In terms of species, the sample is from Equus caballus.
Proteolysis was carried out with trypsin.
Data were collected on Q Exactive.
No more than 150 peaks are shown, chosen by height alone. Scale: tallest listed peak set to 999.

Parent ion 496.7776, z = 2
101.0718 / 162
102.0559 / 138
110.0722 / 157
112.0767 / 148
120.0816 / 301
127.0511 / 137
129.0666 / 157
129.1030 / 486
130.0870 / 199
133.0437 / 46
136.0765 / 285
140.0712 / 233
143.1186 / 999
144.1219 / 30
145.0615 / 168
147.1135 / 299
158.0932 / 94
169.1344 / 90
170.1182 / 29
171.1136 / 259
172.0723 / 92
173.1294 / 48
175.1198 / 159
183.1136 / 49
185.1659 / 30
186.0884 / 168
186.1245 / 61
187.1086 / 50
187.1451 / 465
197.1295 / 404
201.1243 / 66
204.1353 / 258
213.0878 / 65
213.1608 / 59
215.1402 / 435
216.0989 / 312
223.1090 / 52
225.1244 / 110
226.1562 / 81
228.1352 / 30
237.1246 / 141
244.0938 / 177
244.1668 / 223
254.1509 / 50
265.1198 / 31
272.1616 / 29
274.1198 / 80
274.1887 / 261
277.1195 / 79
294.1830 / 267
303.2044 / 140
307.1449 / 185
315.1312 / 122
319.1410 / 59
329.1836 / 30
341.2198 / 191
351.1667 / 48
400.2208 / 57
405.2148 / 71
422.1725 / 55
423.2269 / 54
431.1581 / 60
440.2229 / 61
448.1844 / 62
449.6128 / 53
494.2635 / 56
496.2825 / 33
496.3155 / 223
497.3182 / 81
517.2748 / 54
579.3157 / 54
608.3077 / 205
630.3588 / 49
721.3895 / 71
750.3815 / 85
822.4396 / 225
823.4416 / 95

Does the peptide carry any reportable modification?
No, there is none to report.

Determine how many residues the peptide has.
Number of residues: 9.

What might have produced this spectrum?
AVTINAEFK (prob. 0.99)

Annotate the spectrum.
{"143.1186": "a2", "129.1030": "y1-18", "120.0816": "imm. F", "147.1135": "y1", "294.1830": "y2", "171.1136": "b2", "822.4396": "y7", "244.1668": "a3", "608.3077": "y5", "130.0870": "y1-17", "102.0559": "imm. E", "315.1312": "internal NAE", "823.4416": "y7 13C", "721.3895": "y6", "405.2148": "y3-18", "400.2208": "internal TINA", "494.2635": "y4", "423.2269": "y3", "254.1509": "b3-18", "144.1219": "a2 13C", "329.1836": "internal TIN", "272.1616": "b3"}

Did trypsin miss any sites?
No missed cleavages.

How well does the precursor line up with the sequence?
We calculate m/z 496.7742, so the error is +6.8 ppm.